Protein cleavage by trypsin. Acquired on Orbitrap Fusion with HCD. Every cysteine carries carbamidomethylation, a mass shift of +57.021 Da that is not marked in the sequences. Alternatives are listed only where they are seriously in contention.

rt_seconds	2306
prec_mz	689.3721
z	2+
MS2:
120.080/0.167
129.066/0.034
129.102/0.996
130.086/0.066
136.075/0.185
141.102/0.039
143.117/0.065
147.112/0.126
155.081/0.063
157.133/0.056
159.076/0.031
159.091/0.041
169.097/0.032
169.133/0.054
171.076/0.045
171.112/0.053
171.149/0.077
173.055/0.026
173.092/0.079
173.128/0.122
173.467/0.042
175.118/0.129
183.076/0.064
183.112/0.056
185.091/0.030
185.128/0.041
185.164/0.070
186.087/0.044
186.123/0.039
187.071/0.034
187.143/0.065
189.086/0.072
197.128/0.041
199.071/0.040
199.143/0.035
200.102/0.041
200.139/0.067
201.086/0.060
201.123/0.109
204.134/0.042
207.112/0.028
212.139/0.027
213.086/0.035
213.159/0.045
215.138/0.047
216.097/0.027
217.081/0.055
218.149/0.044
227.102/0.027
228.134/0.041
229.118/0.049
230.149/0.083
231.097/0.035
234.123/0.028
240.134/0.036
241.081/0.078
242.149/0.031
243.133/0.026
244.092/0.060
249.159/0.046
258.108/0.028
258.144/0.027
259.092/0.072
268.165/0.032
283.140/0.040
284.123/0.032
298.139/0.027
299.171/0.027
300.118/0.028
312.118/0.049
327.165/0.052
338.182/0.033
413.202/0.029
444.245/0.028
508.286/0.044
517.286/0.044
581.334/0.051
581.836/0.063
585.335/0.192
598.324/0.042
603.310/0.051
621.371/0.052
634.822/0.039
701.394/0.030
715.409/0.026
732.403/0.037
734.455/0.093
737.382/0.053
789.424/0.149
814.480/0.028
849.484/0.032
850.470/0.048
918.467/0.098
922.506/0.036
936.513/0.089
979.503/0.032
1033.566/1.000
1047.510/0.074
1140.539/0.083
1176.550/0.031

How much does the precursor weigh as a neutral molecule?
Subtract 1.00728 from the m/z and multiply the result by 2: 1376.730 Da.

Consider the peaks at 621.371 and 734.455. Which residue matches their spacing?
Gap 113.084: leucine or isoleucine (L/I), residue mass 113.084.

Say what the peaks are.
1033.566 y9
136.075 imm(Y)
175.118 y1
734.455 y6
936.513 y8
189.086 a2
581.836 y10 2+ iso1
217.081 b2
327.165 b3-H2O
621.371 y5
581.334 y10 2+
508.286 y4
517.286 y9 2+
199.071 b2-H2O
338.182 y2
849.484 y7
413.202 internal-PSDI
300.118 internal-PSD

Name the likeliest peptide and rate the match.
{"DTKPSDIIAVYR": "very high, 99%"}